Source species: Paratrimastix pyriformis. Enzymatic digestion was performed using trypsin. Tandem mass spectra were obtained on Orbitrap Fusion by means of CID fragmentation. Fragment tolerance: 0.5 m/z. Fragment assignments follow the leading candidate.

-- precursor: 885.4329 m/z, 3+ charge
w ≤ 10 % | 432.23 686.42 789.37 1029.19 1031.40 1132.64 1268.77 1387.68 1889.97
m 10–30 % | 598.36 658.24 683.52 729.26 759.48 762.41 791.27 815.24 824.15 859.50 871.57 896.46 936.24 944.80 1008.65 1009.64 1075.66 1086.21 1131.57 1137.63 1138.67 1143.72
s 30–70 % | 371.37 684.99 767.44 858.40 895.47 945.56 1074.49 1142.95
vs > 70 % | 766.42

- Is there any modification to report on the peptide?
  Yes, list a TMT 6/10/11-plex tag on the N-terminus.

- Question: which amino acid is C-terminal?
  Arginine (R)

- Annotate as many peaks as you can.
  * 371.37 = y3
* 598.36 = y6
* 766.42 = y8
* 895.47 = y9
* 1008.65 = y10
* 1137.63 = y11
* 1268.77 = y12
* 762.41 = y15^2+
* 791.27 = y16^2+
* 432.23 = b2
* 658.24 = b4
* 729.26 = b5
* 858.40 = b6
* 1074.49 = b8
* 1131.57 = b9
* 759.48 = b13^2+
* 824.15 = b14^2+
* 944.80 = b16^2+
* 1029.19 = b18^2+
* 1086.21 = b20^2+
* 1142.95 = b21^2+
* 684.99 = b12-H2O^2+
* 871.57 = b15-H2O^2+
* 936.24 = b16-H2O^2+
* 767.44 = y8 iso1
* 859.50 = b6 iso1
* 896.46 = y9 iso1
* 1075.66 = b8 iso1
* 1132.64 = b9 iso1

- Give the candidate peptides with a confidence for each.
  1. [TMT6plex]-SDPEAESEGPSAMEIEPAGGLPVR | 0.99

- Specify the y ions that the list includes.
  y3, y6, y8, y9, y10, y11, y12, y15 and y16.

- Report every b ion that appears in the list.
  b2, b4, b5, b6, b8, b9, b13, b14, b16, b18, b20 and b21.

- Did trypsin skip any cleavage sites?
  No, none.